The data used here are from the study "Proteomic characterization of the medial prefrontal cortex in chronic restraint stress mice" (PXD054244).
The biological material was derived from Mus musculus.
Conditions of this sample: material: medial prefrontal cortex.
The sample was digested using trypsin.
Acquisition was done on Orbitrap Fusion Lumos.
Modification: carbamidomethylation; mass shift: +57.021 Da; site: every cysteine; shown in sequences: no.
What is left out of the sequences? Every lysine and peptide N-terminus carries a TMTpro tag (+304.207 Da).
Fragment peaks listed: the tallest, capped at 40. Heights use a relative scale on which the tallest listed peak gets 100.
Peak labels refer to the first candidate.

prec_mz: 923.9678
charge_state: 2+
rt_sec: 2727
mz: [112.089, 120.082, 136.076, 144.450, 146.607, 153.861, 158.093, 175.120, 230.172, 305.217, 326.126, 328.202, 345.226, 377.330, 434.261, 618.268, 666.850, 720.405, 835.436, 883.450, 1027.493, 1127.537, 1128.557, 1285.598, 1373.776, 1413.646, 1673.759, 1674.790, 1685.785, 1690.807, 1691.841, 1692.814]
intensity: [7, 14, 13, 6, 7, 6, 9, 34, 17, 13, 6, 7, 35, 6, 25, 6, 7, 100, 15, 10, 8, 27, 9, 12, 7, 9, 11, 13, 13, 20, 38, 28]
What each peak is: 720.41 [y6]; 345.23 [y3]; 175.12 [y1]; 1127.54 [b7]; 434.26 [b1]; 835.44 [y7]; 120.08 [F immonium]; 136.08 [Y immonium]; 305.22 [intact tag]; 1285.60 [y11]; 883.45 [b5]; 1413.65 [y12]; 158.09 [y1-NH3]; 112.09 [R-NH3 immonium]; 328.20 [y3-NH3]
Peptide candidates:
1) EQGTYEDFVEGLR	very high
Calculated monoisotopic mass: 1845.9069 Da
Precursor mass error: +7.6 ppm
Backbone bonds with an ion: 7 of 12
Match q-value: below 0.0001
From protein: Myosin light chain 4 (Myl4, P09541)